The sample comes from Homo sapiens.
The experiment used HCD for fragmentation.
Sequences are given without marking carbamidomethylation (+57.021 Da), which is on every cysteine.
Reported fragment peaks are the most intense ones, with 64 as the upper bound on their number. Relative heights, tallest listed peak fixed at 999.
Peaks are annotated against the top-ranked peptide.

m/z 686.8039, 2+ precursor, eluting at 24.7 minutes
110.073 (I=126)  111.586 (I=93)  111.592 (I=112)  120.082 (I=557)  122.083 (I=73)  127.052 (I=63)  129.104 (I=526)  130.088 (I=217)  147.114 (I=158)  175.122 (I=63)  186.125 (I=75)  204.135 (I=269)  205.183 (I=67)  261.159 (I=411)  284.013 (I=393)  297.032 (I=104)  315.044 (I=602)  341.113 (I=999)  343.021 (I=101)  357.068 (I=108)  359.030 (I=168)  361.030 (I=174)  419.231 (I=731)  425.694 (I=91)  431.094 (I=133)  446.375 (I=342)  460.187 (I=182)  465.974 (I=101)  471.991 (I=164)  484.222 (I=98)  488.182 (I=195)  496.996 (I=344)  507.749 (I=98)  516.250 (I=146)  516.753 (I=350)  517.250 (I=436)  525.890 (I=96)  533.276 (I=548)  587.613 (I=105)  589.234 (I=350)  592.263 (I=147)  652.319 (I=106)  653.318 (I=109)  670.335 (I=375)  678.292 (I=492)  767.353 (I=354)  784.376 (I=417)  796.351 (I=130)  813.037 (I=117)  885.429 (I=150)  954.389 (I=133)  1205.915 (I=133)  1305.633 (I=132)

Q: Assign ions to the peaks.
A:
y(1) +K: 147.11
y(2) +G: 204.14
y(3) +G: 261.16
y(5) +GT: 419.23
y(6) +N: 533.28
y(7) +H: 670.34
y(8) +N: 784.38
y(9) +T: 885.43
y(10)²⁺ +F: 516.75
b(4): 341.11
b(5) +F: 488.18
b(6) +T: 589.23
b(9) +NHN: 954.39
y(1)-H2O: 129.10
y(1)-NH3: 130.09
y(2)-H2O: 186.13
y(6)-NH3: 516.25
y(7)-H2O: 652.32
y(8)-NH3: 767.35
y(10)-H2O²⁺: 507.75
a(5): 460.19
precursor-NH3²⁺: 678.29
imm H: 110.07
imm F: 120.08
y(10)²⁺+i: 517.25

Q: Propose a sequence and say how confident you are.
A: [Gln->pyro-Glu]-QGGDFTNHNGTGGK
Confidence in the match: near certain, 99%

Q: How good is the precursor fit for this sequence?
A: Calculation gives m/z 686.7975, hence an error of +9.4 ppm.

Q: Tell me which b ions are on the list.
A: b4, b5, b6 and b9.

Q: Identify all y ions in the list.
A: y1, y2, y3, y5, y6, y7, y8, y9 and y10.

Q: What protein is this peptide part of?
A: Peptidyl-prolyl cis-trans isomerase E (PPIE, Q9UNP9), residues 199 to 212.